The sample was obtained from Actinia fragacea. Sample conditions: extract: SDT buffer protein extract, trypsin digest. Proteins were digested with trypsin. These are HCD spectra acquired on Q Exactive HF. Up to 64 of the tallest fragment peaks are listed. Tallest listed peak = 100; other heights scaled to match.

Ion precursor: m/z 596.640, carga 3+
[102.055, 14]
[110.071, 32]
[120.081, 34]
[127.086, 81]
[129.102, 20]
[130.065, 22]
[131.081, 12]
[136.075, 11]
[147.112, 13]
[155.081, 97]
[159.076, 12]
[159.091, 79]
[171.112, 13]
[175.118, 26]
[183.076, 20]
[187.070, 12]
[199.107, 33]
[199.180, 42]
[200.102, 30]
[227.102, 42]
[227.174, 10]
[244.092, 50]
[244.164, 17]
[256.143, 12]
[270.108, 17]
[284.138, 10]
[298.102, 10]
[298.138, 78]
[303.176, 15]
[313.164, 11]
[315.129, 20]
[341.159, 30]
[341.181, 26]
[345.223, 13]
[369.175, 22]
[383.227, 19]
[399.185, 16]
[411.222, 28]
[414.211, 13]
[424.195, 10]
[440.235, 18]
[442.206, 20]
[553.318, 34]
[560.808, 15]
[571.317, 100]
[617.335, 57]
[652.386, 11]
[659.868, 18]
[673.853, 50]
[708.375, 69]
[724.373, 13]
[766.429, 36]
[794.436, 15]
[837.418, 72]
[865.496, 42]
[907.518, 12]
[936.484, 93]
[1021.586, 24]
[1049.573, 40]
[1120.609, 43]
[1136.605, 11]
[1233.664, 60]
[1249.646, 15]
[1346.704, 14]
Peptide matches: {"GPWTPEAIVEHPEAVR": 0.99}
Modified residues: none
Calculated mass: 1786.9002 Da
Intensity explained: 61%
Bonds covered: 12 of 15
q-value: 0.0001
Protein: Betaine--homocysteine S-methyltransferase 1-like (LOC116294619, A0A6P8HSE7)
Residues: 36-51
Specificity: one end was not made by the enzyme
Annotation:
* 571.317 = y(5)
* 155.081 = b(2)
* 936.484 = y(8)
* 127.086 = a(2)
* 159.091 = W immonium
* 298.138 = PEA internal
* 837.418 = y(7)
* 708.375 = y(6)
* 673.853 = y(12)^2
* 1120.609 = y(10)
* 227.102 = PE internal
* 1049.573 = y(9)
* 199.107 = TP internal
* 110.071 = H immonium
* 341.159 = b(3)
* 411.222 = PEAI internal
* 175.118 = y(1)
* 442.206 = b(4)
* 399.185 = TPEA internal
* 1249.646 = y(11)
* 560.808 = y(10)^2
* 1346.704 = y(12)
* 102.055 = E immonium
* 345.223 = y(3)
* 414.211 = a(4)
* 171.112 = AV internal
* 724.373 = y(13)^2
* 256.143 = PW-CO internal
* 313.164 = a(3)
* 424.195 = b(4)-H2O
* 284.138 = PW internal